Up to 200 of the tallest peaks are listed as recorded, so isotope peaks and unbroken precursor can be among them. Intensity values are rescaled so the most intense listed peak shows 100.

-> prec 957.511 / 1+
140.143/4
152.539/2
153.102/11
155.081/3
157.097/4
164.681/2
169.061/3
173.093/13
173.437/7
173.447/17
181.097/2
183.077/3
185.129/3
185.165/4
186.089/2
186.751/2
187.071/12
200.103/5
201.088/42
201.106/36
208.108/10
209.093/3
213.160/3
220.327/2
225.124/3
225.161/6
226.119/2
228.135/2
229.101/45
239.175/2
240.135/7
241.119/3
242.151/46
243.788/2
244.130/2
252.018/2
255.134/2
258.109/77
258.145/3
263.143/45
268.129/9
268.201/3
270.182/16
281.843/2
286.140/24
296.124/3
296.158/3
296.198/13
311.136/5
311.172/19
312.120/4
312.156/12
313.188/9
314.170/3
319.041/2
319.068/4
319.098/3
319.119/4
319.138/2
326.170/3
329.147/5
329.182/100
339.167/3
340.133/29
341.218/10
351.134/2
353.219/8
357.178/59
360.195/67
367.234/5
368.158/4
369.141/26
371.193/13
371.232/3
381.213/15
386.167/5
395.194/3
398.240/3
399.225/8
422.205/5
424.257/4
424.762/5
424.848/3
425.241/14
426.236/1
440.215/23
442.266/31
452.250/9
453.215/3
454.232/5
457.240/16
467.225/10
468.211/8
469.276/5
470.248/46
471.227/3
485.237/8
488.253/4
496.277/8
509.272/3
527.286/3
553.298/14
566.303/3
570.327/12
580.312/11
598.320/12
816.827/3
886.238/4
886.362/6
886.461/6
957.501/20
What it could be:
1. AEGVLQPMI (0.99)
PTMs: none
Elemental formula: C42H72N10O13S
Theoretical neutral mass: 956.5001 Da
Matched intensity: 42%
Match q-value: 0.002
Source protein: Unconventional myosin-Vb (MYO5B, Q9ULV0)
Organism: Homo sapiens
Order not fixed by the main ion series: A1-E2, M8-I9
Assignments: y(2) = 263.14 | y(3) = 360.20 | y(4) = 488.25 | b(2) = 201.09 | b(3) = 258.11 | b(4) = 357.18 | b(6) = 598.32 | y(4)-17 = 471.23 | b(4)-18 = 339.17 | b(5)-18 = 452.25 | b(6)-18 = 580.31 | a(2) = 173.09 | a(4) = 329.18 | a(6) = 570.33 | int EGV-18 = 268.13 | int GVL = 270.18 | int EGV = 286.14 | int VLQ = 341.22 | int GVLQ = 398.24 | int EGVL = 399.23

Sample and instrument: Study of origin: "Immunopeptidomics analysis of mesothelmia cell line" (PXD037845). The origin of the sample is Homo sapiens. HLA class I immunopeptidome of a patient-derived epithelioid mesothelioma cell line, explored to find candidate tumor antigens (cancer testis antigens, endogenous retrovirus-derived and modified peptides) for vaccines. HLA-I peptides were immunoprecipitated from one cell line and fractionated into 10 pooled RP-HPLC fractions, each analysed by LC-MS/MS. The experiment did not involve protease digestion of the sample. Tandem mass spectra were obtained on Orbitrap Fusion.